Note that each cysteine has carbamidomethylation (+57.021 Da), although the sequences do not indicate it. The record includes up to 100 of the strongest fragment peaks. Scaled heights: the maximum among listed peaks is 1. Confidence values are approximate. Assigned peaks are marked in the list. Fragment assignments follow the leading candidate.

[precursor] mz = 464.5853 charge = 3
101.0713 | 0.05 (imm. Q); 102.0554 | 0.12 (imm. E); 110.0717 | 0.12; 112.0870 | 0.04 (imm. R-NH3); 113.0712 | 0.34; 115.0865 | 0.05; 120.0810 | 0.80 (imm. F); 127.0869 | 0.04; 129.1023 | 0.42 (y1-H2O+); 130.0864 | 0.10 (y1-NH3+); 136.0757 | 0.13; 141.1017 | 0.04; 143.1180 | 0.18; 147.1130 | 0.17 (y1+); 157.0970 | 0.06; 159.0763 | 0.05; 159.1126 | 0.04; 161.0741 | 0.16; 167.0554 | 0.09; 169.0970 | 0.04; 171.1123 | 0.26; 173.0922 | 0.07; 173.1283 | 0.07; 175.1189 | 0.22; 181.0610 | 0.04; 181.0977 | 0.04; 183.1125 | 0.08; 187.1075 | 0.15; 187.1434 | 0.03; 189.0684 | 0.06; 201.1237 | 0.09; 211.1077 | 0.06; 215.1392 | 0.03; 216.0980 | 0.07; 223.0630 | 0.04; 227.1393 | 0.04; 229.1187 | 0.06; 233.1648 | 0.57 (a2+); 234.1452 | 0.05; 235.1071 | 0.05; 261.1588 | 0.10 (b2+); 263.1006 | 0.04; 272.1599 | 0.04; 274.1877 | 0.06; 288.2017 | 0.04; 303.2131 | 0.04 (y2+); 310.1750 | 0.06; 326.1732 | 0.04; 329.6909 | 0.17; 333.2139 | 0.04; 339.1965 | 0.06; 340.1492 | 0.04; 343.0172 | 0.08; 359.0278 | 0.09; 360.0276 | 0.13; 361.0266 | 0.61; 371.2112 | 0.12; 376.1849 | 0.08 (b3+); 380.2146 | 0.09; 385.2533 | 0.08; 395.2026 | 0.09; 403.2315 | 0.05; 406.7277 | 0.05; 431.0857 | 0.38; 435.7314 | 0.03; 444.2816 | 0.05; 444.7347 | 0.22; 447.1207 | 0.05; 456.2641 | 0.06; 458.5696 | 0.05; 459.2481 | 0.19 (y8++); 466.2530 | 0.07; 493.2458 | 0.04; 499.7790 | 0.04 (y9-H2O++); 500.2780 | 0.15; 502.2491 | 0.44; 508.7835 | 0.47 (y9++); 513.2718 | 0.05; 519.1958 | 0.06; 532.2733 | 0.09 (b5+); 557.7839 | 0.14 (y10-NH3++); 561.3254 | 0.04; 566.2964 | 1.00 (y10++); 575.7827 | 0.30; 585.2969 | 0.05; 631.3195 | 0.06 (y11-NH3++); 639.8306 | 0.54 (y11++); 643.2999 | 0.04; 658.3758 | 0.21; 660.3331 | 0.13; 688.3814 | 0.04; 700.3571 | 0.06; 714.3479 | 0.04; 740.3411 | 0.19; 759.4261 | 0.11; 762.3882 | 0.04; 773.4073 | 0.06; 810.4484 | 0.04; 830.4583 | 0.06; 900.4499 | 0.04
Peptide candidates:
  LFDVGGQRSERK (confidence 0.99)
Modified residues: none | Elemental formula: C59H98N20O19 | Cleavages seen: 7 of 11 | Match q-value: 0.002 | Protein: Guanine nucleotide-binding protein G(o) subunit alpha (Gnao1, P18872) | Location: 199-210 | Neutral mass: 1390.734 Da | Order taken from the database: G6-E10

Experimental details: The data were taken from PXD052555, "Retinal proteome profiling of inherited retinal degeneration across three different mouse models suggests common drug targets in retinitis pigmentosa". Derived from Mus musculus. Proteolysis was carried out with trypsin. Acquired on Q Exactive with HCD.